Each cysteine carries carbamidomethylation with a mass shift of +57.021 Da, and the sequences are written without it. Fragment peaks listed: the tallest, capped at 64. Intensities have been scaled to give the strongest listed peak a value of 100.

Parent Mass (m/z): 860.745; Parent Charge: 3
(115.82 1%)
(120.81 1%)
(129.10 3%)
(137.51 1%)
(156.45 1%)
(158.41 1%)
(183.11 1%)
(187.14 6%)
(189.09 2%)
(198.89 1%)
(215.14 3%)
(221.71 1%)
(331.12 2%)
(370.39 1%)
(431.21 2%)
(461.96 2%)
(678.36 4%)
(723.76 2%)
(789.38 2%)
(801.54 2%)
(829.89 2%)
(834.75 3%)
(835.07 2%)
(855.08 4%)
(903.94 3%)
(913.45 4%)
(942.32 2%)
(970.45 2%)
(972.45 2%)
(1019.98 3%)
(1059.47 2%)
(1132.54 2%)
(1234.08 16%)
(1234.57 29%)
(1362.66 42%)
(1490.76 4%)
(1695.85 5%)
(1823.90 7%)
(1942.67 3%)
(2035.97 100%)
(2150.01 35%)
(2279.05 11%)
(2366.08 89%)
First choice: ITSENPDEGFKPSSGT(fo)VQELNFR
Match probability: 20%
Not ruled out: ITSENPDEGFKPS(fo)SGTVQELNFR (prob. 10%); ITSENPDEGFKPSS(fo)GTVQELNFR (prob. 10%)
The site of the modification is ambiguous.
Identified fragments (top candidate): 2035.97 -> y18; 2366.08 -> y21; 1362.66 -> y12; 2150.01 -> y19; 1234.08 -> y22²⁺; 2279.05 -> y20; 1823.90 -> y16; 187.14 -> a2; 678.36 -> y5; 1490.76 -> y13; 215.14 -> b2; 331.12 -> int SEN; 189.09 -> int TS; 431.21 -> b4

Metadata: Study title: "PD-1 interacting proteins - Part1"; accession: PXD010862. Source species: Mus musculus. The sample: material: CD4+ effector T cells; extract: Strep-Tactin affinity purification of PD-1 complexes. Peptides were produced with trypsin as the protease. Tandem mass spectra were obtained on Orbitrap Fusion Lumos. Note that fragments of known charge are reported as if singly charged.